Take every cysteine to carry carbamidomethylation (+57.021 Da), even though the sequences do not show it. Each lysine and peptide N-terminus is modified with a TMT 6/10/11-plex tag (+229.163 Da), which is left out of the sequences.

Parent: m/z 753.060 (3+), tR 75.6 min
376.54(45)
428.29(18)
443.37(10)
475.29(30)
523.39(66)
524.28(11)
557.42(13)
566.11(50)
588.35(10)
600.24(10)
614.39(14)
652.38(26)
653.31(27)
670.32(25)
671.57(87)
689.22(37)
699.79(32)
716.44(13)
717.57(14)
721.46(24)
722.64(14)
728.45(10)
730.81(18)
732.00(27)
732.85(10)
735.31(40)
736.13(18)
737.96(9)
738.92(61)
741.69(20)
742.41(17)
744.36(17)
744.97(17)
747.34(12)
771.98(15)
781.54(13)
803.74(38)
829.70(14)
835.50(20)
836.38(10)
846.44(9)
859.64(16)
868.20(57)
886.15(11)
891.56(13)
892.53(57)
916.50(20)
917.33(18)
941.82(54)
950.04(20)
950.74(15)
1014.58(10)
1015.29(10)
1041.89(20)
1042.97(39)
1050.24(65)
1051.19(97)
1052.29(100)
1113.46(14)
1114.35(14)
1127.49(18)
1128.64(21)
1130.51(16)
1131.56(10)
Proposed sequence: EQIREMNPNYTEFK (99%)
Chemical formula: C94[13C]8H159N23[15N]2O30S
Explained intensity: 35%
Cleavages seen: 10 of 13
Precursor neutral mass: 2256.158 Da
Peak assignments: 671.57 [b(9) 2+], 523.39 [y(2)], 868.20 [b(12) 2+], 941.82 [b(13) 2+], 566.11 [b(7) 2+], 376.54 [y(1)], 803.74 [b(11) 2+], 652.38 [y(3)], 950.04 [y(13) 2+], 916.50 [y(5)], 1127.49 [y(7)], 1130.51 [b(7)], 614.39 [b(8) 2+], 829.70 [y(11) 2+], 747.34 [parent-H2O 3+], 524.28 [y(2) isotope], 886.15 [y(12) 2+], 600.24 [b(3)], 1131.56 [b(7) isotope], 443.37 [b(5) 2+]

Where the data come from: The sample was obtained from Mus musculus. Conditions of this sample: strain: C57BL/6J background; material: hippocampus; time: postnatal day 20; extract: total proteome (phospho-enrichment flow-through), high-pH reversed-phase fraction; tmt mix: 5 control and 5 Ndr1/2 double knockout hippocampi; fraction: high-pH fraction 4. Digest: trypsin. Precursors were fragmented using CID; instrument: Orbitrap Eclipse. MS2 resolution: low (0.5 m/z tolerance).